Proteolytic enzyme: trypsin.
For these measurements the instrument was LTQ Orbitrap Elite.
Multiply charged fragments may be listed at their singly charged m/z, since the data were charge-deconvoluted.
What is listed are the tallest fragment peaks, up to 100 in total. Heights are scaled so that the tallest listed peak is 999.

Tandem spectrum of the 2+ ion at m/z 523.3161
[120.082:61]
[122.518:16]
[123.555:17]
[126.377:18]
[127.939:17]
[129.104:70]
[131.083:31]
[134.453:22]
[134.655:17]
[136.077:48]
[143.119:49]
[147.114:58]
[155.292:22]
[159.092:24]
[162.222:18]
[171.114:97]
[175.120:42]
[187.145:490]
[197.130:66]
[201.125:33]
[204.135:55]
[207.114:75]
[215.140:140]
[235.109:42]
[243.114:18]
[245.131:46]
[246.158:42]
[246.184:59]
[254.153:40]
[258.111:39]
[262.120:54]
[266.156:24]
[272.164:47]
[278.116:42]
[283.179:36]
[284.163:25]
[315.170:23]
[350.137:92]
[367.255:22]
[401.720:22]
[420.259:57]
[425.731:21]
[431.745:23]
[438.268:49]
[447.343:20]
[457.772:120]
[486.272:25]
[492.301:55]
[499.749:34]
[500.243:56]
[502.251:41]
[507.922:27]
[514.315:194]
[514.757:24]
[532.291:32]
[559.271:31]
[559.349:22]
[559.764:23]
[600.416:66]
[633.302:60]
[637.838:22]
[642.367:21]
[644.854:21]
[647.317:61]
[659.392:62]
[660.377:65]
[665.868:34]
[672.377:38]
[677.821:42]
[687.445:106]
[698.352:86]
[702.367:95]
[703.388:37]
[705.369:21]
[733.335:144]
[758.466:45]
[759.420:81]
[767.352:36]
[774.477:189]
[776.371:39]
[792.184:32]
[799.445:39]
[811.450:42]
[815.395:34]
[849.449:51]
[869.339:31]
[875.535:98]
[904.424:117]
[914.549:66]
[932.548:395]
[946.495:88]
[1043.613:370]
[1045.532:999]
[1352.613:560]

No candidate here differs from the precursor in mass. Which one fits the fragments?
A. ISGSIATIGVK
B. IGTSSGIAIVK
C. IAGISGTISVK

IGTSSGIAIVK, candidate B. How many b and y ions does each candidate match? 4 for A, 10 for B and 3 for C.

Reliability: confident, 99%
Interpreted peaks:
* 129.104 = y(1)-18
* 143.119 = a(2)
* 147.114 = y(1)
* 171.114 = b(2)
* 246.184 = y(2)
* 254.153 = b(3)-18
* 272.164 = b(3)
* 438.268 = y(9)^2
* 457.772 = y(10)-18^2
* 514.315 = precursor-18^2
* 600.416 = y(6)
* 687.445 = y(7)
* 774.477 = y(8)
* 875.535 = y(9)
* 914.549 = y(10)-18
* 932.548 = y(10)